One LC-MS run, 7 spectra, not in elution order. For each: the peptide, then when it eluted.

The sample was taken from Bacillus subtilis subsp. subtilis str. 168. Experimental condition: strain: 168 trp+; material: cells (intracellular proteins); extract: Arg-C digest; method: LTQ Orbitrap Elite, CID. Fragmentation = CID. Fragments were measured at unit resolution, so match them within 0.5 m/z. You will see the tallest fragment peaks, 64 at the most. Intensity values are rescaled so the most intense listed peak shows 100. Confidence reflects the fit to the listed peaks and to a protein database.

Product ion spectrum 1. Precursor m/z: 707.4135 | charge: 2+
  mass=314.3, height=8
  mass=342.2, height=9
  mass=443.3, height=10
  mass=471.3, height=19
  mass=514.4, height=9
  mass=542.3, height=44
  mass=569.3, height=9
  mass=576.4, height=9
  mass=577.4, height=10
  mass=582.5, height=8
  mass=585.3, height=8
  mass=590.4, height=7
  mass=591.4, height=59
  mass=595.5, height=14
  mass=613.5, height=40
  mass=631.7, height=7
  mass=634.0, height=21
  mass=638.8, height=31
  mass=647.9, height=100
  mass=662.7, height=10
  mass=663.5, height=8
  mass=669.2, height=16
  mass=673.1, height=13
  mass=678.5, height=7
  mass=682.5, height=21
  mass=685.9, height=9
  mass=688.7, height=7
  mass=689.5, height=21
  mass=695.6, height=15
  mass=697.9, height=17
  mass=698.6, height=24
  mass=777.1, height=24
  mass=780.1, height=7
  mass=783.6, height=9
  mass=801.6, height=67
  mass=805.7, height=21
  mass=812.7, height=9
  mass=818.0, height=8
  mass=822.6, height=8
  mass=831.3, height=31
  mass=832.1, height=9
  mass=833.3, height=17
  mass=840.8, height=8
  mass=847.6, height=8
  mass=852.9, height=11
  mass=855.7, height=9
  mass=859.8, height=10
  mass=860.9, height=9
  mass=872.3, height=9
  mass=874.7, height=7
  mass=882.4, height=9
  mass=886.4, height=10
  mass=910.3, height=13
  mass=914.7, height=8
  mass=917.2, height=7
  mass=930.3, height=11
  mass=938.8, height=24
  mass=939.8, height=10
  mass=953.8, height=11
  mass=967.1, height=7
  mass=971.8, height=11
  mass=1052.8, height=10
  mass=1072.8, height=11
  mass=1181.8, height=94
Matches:
- DLLTGLPKTIEIT	almost certain, 99%
Fragment matches:
* 647.9 = b12^2+
* 1181.8 = b11
* 801.6 = y7
* 591.4 = b11^2+
* 613.5 = b6
* 698.6 = precursor-18^2+
* 595.5 = b6-18
* 971.8 = y9
* 1072.8 = y10
* 443.3 = b4
* 1052.8 = b10
* 576.4 = y5
* 783.6 = y7-18
* 342.2 = b3
* 914.7 = y8
* 314.3 = a3
RT: 56.0 min

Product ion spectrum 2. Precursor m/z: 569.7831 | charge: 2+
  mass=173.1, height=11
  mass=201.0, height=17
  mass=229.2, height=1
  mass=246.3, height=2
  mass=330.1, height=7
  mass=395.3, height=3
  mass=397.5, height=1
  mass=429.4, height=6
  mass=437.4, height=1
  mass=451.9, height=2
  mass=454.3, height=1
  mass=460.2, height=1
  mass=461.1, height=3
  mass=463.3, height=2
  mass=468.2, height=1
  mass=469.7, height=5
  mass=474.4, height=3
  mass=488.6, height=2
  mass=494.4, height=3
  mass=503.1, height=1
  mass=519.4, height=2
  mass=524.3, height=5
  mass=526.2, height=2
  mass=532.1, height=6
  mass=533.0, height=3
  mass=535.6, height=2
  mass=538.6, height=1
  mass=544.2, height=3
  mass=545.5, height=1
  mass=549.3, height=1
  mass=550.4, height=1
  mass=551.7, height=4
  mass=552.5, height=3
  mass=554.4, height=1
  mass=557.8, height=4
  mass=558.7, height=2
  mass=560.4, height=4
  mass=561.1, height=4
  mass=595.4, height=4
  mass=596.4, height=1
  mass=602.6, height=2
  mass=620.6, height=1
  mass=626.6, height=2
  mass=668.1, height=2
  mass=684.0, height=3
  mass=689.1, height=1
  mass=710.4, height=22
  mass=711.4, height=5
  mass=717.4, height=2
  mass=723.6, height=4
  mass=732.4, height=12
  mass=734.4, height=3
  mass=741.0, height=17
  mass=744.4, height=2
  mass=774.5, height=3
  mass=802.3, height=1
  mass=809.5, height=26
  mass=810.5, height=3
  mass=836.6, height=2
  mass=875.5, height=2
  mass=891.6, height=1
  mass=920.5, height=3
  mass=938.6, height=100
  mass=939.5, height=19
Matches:
- TVEVDAETFK	almost certain, 99%
Fragment matches:
* 938.6 = y8
* 809.5 = y7
* 710.4 = y6
* 939.5 = y8 isotope
* 201.0 = b2
* 173.1 = a2
* 330.1 = b3
* 429.4 = b4
* 469.7 = y8^2+
* 524.3 = y4
* 711.4 = y6 isotope
* 595.4 = y5
* 395.3 = y3
* 810.5 = y7 isotope
* 544.2 = b5
* 920.5 = y8-18
* 744.4 = b7
* 519.4 = y9^2+
* 596.4 = y5 isotope
RT: 27.8 min

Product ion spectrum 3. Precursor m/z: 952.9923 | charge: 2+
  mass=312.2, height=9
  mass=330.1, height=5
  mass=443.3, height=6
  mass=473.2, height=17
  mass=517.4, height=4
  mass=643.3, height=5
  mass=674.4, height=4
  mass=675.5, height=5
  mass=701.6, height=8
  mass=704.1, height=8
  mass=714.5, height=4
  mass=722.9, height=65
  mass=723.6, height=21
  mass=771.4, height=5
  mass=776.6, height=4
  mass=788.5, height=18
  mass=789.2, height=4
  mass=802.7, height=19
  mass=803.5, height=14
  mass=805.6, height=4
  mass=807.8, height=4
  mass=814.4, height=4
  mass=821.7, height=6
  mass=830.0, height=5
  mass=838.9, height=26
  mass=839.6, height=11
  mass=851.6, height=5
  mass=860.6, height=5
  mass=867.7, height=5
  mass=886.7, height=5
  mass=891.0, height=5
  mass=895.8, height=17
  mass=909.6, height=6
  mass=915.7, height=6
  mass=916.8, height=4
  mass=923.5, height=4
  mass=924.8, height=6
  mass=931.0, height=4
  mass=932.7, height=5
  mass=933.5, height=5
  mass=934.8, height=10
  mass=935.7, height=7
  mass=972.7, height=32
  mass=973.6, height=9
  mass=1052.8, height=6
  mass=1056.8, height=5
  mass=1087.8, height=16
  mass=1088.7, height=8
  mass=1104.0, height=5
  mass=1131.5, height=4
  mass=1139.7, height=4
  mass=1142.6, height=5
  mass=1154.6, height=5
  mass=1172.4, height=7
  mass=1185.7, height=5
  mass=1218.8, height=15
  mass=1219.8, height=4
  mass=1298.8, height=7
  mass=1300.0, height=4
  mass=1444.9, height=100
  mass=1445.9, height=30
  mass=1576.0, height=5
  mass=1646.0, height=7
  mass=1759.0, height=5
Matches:
- DITMPEMDGITALKEIK	almost certain, 99%
Fragment matches:
* 1444.9 = y13
* 722.9 = y13^2+
* 972.7 = y9
* 1445.9 = y13 isotope
* 838.9 = y15^2+
* 802.7 = y7
* 788.5 = y14^2+
* 895.8 = y16^2+
* 1087.8 = y10
* 1218.8 = y11
* 973.6 = y9 isotope
* 312.2 = b3-18
* 1088.7 = y10 isotope
* 701.6 = y6
* 1646.0 = b15
* 443.3 = b4-18
* 915.7 = y8
* 933.5 = b8
* 1759.0 = b16
* 1576.0 = y14
* 916.8 = y8 isotope
* 517.4 = y4
* 674.4 = y12^2+
* 1219.8 = y11 isotope
RT: 50.3 min

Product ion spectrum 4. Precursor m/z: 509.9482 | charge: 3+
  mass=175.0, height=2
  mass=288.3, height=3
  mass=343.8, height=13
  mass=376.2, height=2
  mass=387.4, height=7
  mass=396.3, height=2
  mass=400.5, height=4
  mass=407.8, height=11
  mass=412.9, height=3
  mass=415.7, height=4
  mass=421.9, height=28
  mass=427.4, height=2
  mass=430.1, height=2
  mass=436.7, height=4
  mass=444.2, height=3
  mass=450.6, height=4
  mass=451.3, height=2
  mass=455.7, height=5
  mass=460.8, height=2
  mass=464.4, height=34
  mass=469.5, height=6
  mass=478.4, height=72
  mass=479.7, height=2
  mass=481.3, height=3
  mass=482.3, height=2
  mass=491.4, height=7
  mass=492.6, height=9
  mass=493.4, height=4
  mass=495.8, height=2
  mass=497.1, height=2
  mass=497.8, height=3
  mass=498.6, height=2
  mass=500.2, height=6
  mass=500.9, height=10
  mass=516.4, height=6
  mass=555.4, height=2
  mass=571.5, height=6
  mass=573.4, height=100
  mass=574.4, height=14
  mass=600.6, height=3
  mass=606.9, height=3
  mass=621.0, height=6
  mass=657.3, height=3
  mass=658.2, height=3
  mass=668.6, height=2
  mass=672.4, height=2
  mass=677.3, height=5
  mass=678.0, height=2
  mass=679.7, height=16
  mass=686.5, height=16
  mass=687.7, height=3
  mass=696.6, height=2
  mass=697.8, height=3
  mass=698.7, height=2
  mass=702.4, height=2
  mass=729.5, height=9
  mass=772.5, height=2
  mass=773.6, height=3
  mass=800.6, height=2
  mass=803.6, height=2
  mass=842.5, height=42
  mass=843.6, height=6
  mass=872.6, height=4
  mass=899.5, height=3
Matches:
- GIGRSEELIGEVLR	highly likely, 90%
Fragment matches:
* 573.4 = y5
* 478.4 = b9^2+
* 842.5 = b8
* 421.9 = b8^2+
* 679.7 = y12^2+
* 686.5 = y6
* 574.4 = y5 isotope
* 343.8 = y6^2+
* 729.5 = b7
* 387.4 = y3
* 516.4 = y4
* 843.6 = b8 isotope
* 621.0 = b12^2+
* 571.5 = b11^2+
* 400.5 = y7^2+
* 687.7 = y6 isotope
* 288.3 = y2
* 555.4 = y5-18
RT: 39.1 min

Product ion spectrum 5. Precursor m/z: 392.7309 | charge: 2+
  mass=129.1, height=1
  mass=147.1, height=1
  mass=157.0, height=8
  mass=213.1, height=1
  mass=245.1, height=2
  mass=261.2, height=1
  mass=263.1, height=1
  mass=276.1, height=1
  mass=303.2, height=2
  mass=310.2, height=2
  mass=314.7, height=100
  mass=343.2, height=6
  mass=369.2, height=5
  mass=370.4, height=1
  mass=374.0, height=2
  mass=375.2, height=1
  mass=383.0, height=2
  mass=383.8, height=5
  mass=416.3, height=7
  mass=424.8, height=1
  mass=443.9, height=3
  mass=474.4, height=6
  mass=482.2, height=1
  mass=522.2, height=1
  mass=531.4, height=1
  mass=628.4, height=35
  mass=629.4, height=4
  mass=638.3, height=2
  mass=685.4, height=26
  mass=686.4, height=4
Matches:
- VGPDIGVK	almost certain, 99%
Fragment matches:
* 314.7 = y6^2+
* 628.4 = y6
* 685.4 = y7
* 157.0 = b2
* 416.3 = y4
* 343.2 = y7^2+
* 383.8 = precursor-18^2+
* 369.2 = b4
* 686.4 = y7 isotope
* 629.4 = y6 isotope
* 303.2 = y3
* 638.3 = b7
* 370.4 = b4 isotope
RT: 22.1 min

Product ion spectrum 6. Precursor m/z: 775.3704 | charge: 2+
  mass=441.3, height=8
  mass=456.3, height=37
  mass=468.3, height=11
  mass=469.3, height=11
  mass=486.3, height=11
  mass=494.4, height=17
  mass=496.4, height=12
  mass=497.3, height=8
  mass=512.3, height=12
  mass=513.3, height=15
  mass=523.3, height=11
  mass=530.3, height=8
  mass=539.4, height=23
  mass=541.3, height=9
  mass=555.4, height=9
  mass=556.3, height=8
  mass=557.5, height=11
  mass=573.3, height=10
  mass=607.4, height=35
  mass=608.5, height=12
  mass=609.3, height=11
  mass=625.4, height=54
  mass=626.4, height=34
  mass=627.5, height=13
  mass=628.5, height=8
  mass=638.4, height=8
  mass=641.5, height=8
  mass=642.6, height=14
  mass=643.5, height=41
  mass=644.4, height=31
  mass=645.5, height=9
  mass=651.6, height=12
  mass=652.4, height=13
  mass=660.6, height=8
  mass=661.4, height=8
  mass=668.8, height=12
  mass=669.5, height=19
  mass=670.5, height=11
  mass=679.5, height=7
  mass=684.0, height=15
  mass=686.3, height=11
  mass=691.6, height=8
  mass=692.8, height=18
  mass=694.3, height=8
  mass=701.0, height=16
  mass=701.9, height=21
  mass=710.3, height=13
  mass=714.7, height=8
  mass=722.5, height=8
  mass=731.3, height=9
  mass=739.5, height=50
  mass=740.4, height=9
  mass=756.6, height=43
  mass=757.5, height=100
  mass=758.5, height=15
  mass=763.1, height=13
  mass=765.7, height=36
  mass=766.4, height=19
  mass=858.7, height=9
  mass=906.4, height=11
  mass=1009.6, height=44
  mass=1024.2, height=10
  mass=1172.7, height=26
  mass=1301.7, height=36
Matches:
- GITISTAHVEYETE	almost certain, 99%
Fragment matches:
* 1009.6 = b10
* 1301.7 = b12
* 1172.7 = b11
* 766.4 = precursor-18^2+
* 523.3 = y4-18
* 906.4 = y7
* 573.3 = b6
* 555.4 = b6-18
* 541.3 = y4
RT: 33.5 min

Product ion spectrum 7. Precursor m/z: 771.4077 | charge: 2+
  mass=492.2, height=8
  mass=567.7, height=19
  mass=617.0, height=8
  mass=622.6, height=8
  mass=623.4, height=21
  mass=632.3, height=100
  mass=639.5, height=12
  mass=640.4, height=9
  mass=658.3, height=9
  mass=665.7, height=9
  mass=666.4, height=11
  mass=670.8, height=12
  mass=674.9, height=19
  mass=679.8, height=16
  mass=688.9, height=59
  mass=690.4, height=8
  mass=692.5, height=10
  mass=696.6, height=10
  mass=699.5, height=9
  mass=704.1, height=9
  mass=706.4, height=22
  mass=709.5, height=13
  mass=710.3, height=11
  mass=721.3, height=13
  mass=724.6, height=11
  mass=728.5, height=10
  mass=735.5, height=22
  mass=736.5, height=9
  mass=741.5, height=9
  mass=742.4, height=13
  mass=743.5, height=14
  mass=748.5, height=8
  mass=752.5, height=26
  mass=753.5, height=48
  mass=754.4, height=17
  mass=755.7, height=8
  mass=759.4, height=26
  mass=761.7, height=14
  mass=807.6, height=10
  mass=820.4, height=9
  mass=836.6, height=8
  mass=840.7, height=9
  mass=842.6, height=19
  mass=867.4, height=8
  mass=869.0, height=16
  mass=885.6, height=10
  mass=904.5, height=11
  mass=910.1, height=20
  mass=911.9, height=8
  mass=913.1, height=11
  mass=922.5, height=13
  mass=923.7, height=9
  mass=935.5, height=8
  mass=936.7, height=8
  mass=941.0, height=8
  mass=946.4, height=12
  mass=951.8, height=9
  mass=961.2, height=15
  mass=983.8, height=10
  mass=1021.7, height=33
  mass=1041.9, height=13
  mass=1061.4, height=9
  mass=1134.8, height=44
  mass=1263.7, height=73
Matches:
- SEFKTITDVIELF	almost certain, 99%
Fragment matches:
* 632.3 = b11^2+
* 1263.7 = b11
* 688.9 = b12^2+
* 1134.8 = b10
* 1021.7 = b9
* 735.5 = y6
* 706.4 = b6
* 922.5 = b8
* 904.5 = b8-18
* 807.6 = b7
* 736.5 = y6 isotope
* 923.7 = b8 isotope
* 492.2 = b4
* 836.6 = y7
RT: 67.3 min